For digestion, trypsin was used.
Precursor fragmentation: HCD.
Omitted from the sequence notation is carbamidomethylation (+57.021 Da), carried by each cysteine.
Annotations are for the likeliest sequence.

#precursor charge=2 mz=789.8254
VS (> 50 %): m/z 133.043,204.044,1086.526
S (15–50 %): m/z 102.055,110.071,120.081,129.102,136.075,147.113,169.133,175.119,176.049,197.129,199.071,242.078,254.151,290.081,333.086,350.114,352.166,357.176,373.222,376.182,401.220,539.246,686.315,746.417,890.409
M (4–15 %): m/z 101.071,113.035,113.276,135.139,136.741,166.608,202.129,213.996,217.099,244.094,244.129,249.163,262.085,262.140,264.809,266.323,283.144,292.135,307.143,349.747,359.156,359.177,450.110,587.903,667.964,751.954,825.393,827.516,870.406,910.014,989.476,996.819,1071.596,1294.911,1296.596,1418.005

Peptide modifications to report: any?
Yes, the peptide bears carbamylation on the N-terminus.

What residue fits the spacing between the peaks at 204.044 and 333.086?
The distance between the peaks is 129.042, which fits the residue mass of glutamate (E), 129.043.

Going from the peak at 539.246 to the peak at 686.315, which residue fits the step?
The spacing comes out at 147.069. That corresponds to phenylalanine (F), residue mass 147.068.

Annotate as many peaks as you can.
* 147.113 = y1 +K
* 262.140 = y2 +D
* 376.182 = y3 +N
* 539.246 = y4 +Y
* 686.315 = y5 +F
* 890.409 = y7 +GF
* 989.476 = y8 +V
* 1086.526 = y9 +P
* 204.044 = b1 +(+43.01)-C
* 333.086 = b2 +E
* 129.102 = y1-18
* 244.129 = y2-18
* 359.156 = y3-17
* 176.049 = a1
* 169.133 = internal PV-28
* 197.129 = internal PV
* 254.151 = internal PVG
* 262.085 = internal EC-28
* 290.081 = internal EC
* 352.166 = internal GFF
* 401.220 = internal PVGF
* 102.055 = immonium E
* 120.081 = immonium F
* 133.043 = immonium C(cam)
* 136.075 = immonium Y

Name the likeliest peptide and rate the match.
(+43.01)-CECPVGFFYNDK, 0.99

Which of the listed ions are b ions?
b1 and b2.